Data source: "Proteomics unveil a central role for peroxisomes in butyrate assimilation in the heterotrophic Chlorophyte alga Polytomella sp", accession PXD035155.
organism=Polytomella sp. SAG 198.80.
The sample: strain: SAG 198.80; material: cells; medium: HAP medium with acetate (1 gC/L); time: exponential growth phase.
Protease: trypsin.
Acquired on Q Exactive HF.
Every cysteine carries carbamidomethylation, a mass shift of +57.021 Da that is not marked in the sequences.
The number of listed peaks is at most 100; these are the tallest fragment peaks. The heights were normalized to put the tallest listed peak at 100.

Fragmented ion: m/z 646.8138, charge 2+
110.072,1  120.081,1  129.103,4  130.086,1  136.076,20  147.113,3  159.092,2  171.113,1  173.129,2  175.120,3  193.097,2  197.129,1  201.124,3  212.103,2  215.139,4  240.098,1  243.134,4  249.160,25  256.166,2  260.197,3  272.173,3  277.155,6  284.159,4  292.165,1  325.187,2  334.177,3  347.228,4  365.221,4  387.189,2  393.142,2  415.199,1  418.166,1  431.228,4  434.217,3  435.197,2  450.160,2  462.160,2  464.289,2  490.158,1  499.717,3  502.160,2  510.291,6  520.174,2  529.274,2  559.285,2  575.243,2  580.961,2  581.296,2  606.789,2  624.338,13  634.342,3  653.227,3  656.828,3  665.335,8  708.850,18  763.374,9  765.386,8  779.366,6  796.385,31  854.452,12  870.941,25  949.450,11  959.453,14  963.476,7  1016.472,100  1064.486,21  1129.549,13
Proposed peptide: YLGYGDNYSIK (prob. 99%)
PTMs: none; Precursor error: +3.5 ppm; Explained intensity: 56%; Observed mass: 1291.613 Da; Order not shown by the fragments: G5-D6
Assigned peaks: y1 (147.113), y2 (260.197), y3 (347.228), y4 (510.291), y5 (624.338), y7 (796.385), y8 (959.453), y9 (1016.472), y10 (1129.549), b2 (277.155), b3 (334.177), y1-H2O (129.103), y1-NH3 (130.086), y7-NH3 (779.366), a2 (249.160), int. LG (171.113), int. SI-CO (173.129), int. SI (201.124), int. DNY (393.142), int. YGDN (450.160), immonium Y (136.076)